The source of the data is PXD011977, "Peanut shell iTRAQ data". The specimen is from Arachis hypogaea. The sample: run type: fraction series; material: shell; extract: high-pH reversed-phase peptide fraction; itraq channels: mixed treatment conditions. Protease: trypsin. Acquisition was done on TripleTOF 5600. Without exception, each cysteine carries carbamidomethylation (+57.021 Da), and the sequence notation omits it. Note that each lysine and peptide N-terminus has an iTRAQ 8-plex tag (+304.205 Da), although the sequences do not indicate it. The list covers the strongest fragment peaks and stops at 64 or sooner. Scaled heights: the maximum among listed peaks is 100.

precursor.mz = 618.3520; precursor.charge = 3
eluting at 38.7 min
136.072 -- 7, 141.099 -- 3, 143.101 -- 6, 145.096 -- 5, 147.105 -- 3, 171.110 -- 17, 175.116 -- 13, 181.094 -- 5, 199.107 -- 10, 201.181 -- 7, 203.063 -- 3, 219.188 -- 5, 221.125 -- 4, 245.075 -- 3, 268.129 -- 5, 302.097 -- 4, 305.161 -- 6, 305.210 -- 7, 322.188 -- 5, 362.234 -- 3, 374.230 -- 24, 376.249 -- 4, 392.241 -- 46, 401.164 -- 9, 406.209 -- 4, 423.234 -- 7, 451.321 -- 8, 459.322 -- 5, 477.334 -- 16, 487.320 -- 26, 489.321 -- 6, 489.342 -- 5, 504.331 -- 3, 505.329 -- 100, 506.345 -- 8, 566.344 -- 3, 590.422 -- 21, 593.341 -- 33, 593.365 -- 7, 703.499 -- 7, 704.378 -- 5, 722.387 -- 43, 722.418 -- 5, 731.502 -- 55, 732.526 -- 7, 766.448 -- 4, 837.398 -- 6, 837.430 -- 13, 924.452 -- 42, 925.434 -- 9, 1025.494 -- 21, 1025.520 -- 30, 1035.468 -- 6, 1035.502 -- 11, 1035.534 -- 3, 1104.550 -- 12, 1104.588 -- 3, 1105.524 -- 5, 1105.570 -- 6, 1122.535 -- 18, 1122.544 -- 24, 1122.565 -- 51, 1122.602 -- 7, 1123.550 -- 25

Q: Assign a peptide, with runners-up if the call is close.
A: SLLLPTSDEGLTFR (99%)

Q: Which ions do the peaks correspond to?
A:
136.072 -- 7 ?, 141.099 -- 3 ?, 143.101 -- 6 ?, 145.096 -- 5 ?, 147.105 -- 3 ?, 171.110 -- 17 ?, 175.116 -- 13 y1, 181.094 -- 5 ?, 199.107 -- 10 PT internal, 201.181 -- 7 ?, 203.063 -- 3 ?, 219.188 -- 5 ?, 221.125 -- 4 ?, 245.075 -- 3 DE internal, 268.129 -- 5 ?, 302.097 -- 4 DEG internal, 305.161 -- 6 y2-NH3, 305.210 -- 7 tag ion, 322.188 -- 5 y2, 362.234 -- 3 ?, 374.230 -- 24 ?, 376.249 -- 4 ?, 392.241 -- 46 b1, 401.164 -- 9 PTSD internal, 406.209 -- 4 y3-NH3, 423.234 -- 7 y3, 451.321 -- 8 ?, 459.322 -- 5 ?, 477.334 -- 16 a2, 487.320 -- 26 b2-H2O, 489.321 -- 6 ?, 489.342 -- 5 ?, 504.331 -- 3 ?, 505.329 -- 100 b2, 506.345 -- 8 ?, 566.344 -- 3 ?, 590.422 -- 21 a3, 593.341 -- 33 y5, 593.365 -- 7 ?, 703.499 -- 7 a4, 704.378 -- 5 y6-H2O, 722.387 -- 43 y6, 722.418 -- 5 ?, 731.502 -- 55 b4, 732.526 -- 7 ?, 766.448 -- 4 ?, 837.398 -- 6 y7, 837.430 -- 13 ?, 924.452 -- 42 y8, 925.434 -- 9 ?, 1025.494 -- 21 y9, 1025.520 -- 30 ?, 1035.468 -- 6 ?, 1035.502 -- 11 ?, 1035.534 -- 3 ?, 1104.550 -- 12 y10-H2O, 1104.588 -- 3 ?, 1105.524 -- 5 y10-NH3, 1105.570 -- 6 ?, 1122.535 -- 18 ?, 1122.544 -- 24 y10, 1122.565 -- 51 ?, 1122.602 -- 7 ?, 1123.550 -- 25 y10 iso1

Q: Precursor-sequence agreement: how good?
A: The deviation from the calculated m/z of 618.3489 is +5.0 ppm.

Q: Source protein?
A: Lipoxygenase (Ahy_A09g045487, A0A445BMH5), residues 846 to 859 (shared; other genes: 3).

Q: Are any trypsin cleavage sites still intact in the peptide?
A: No missed sites.

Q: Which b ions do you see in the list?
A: b1, b2 and b4.